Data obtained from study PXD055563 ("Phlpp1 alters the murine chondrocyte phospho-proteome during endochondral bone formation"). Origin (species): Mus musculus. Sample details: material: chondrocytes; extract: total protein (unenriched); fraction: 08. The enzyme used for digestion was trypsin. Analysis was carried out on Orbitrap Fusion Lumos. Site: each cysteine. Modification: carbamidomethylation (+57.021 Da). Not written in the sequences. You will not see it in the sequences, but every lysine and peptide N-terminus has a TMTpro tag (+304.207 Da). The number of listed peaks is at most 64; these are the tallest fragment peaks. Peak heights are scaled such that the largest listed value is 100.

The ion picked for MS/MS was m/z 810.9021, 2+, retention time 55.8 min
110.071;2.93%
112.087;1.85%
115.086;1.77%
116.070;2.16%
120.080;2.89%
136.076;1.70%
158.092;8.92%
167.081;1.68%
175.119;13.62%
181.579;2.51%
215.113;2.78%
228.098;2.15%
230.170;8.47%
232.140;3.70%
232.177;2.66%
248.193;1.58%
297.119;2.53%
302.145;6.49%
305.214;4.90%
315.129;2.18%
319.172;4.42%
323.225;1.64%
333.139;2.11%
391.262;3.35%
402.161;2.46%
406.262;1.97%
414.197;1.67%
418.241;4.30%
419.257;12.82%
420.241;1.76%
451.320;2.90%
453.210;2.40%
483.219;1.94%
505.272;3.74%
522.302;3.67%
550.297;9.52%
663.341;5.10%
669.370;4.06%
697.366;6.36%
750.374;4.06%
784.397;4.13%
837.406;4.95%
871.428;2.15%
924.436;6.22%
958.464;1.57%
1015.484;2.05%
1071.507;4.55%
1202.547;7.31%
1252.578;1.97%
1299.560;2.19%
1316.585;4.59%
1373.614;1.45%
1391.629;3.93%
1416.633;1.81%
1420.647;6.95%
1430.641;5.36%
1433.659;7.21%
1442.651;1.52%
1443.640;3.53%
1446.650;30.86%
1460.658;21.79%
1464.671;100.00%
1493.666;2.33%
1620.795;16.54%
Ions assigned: y1 (175.119), y2 (232.140), y3 (319.172), y4 (418.241), y5 (505.272), y7 (663.341), y8 (750.374), y9 (837.406), y10 (924.436), y11 (1071.507), y12 (1202.547), b1 (419.257), b2 (550.297), b3 (697.366), b4 (784.397), b5 (871.428), b6 (958.464), b7 (1015.484), y1-NH3 (158.092), y2-NH3 (215.113), y3-NH3 (302.145), a1 (391.262), a2 (522.302), a3 (669.370), prec (1620.795), int. SSGT (333.139), Imm-R-NH3 (112.087), Imm-F (120.080), intact tag (305.214)
Hits:
#1 NMFSSSGTSVSGR - 99%
Precursor mass error: -0.1 ppm
Matched intensity: 39%
From protein: Nuclear pore complex protein Nup153 (Nup153, E9Q3G8)
Location: 1440-1452
Species: Mus musculus